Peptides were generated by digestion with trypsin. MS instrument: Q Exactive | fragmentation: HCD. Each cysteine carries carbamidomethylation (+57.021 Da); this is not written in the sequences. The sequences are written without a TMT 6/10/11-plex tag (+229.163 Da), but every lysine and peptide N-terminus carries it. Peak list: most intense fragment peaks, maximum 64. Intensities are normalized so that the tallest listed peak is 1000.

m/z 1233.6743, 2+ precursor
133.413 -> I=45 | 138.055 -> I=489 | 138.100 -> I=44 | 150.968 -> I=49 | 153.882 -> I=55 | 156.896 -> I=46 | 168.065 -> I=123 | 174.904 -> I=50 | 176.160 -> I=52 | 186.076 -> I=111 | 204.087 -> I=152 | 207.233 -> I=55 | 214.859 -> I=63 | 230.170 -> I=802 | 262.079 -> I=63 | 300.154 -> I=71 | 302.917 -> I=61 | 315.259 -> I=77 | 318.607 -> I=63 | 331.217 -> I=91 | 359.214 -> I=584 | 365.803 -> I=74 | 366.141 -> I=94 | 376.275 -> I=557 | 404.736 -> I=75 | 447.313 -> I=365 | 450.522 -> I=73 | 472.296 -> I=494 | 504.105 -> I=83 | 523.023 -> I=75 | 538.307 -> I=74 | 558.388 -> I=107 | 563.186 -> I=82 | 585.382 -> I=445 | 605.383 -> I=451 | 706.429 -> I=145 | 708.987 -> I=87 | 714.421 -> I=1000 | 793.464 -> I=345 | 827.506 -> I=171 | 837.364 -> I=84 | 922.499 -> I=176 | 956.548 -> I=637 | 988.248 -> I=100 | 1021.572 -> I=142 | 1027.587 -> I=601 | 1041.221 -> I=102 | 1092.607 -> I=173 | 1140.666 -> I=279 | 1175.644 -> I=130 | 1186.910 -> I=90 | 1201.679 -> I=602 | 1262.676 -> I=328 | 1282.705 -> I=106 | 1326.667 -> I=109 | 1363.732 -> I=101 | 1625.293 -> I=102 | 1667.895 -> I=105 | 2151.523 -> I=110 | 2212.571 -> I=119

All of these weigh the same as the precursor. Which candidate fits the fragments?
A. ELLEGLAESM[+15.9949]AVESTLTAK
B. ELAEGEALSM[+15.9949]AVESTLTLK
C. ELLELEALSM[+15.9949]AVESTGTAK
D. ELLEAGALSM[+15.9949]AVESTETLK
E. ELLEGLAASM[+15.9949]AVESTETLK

C.

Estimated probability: 99%
Peak assignments:
376.275,y1
447.313,y2
605.383,y4
706.429,y5
793.464,y6
922.499,y7
1021.572,y8
1092.607,y9
1326.667,y11
359.214,b1
472.296,b2
585.382,b3
714.421,b4
827.506,b5
956.548,b6
1027.587,b7
1140.666,b8
1175.644,y10-CH4SO
1262.676,y11-CH4SO
331.217,a1
1201.679,p-CH4SO^2
300.154,int AVE
230.170,intact tag